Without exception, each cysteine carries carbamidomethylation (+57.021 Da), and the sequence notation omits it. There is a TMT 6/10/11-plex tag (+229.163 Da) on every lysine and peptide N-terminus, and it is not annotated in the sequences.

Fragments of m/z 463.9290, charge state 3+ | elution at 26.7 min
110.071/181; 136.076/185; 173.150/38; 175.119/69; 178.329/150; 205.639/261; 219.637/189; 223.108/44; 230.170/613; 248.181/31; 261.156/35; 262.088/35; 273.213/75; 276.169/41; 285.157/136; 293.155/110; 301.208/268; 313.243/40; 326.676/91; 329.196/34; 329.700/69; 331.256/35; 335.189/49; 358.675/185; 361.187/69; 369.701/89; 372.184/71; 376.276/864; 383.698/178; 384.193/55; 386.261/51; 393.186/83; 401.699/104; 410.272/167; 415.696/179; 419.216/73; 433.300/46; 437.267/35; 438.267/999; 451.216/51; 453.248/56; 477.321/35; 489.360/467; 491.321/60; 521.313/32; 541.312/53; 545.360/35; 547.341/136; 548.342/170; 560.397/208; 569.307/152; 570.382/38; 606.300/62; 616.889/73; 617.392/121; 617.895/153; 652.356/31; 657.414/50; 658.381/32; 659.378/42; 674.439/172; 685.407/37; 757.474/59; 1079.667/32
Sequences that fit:
* AHMM[Oxidation]NAIK (prob. 98%)
Modifications: oxidation on M4
Calculated mass: 1388.7674 Da
Error: -1.6 ppm
Backbone bonds with an ion: 7 of 7
Source protein: Probable rRNA-processing protein EBP2 (EBNA1BP2, Q99848)
Position in protein: 193-200
Organism: Homo sapiens
Neutral mass: 1388.765 Da
Fragment assignments: imm H 110.071, b2^2 219.637, intact tag 230.170, internal M[Oxidation]N 262.088, a1 273.213, b3^2 285.157, b1 301.208, b4^2 358.675, y1 376.276, a2 410.272, b5^2 415.696, b2 438.267, b6^2 451.216, y2 489.360, a3 541.312, y3 560.397, b3 569.307, y4-NH3 657.414, y4 674.439, y5-CH4SO 757.474

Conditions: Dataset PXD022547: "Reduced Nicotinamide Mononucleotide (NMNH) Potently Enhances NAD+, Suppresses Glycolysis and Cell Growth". The specimen is from Homo sapiens. Recorded for this sample: material: cultured cells. Proteins were subjected to digestion with trypsin. Fragmentation: HCD; instrument: Orbitrap Fusion Lumos.